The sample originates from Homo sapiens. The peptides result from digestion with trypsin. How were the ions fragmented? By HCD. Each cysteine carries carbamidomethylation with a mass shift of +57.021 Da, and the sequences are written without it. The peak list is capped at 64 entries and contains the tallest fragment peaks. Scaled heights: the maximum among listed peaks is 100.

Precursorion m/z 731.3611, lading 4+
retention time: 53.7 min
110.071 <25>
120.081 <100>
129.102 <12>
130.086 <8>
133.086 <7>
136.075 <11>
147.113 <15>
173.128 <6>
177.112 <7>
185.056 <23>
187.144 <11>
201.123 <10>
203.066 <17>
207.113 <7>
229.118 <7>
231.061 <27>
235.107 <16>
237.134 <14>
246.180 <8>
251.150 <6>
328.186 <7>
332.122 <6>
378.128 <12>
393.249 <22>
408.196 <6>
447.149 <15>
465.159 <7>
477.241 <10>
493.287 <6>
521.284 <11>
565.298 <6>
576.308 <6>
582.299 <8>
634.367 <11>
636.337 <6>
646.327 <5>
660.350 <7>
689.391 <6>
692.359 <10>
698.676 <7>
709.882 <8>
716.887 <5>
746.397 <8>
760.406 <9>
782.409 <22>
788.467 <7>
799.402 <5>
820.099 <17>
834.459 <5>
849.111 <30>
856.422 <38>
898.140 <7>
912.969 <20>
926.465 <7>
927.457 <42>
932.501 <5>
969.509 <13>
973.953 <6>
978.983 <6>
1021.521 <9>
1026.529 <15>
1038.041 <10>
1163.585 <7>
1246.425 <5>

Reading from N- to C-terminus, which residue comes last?
Lysine, K.

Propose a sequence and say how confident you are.
DDFSLGNVHLIGYSLGAHVAGYAGN(+0.98)FVK
Posterior probability: 0.90

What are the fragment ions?
110.071 (H immonium), 120.081 (F immonium), 129.102 (y1-H2O), 130.086 (y1-NH3), 136.075 (Y immonium), 147.113 (y1), 173.128 (int(SL-CO)), 201.123 (int(SL)), 203.066 (a2), 207.113 (int(FS-CO)), 231.061 (b2), 235.107 (int(FS)), 237.134 (int(VH)), 246.180 (y2), 251.150 (int(HL)), 378.128 (b3), 393.249 (y3), 447.149 (b4-H2O), 465.159 (b4), 565.298 (y5), 582.299 (y11 2+), 636.337 (y6), 646.327 (y13 2+), 692.359 (y20 3+), 782.409 (y23 3+), 799.402 (y7), 820.099 (y24 3+), 849.111 (y25 3+), 856.422 (y8), 898.140 (y26 3+), 912.969 (y18 2+), 927.457 (y9), 969.509 (y19 2+), 1026.529 (y10), 1038.041 (y20 2+), 1163.585 (y11)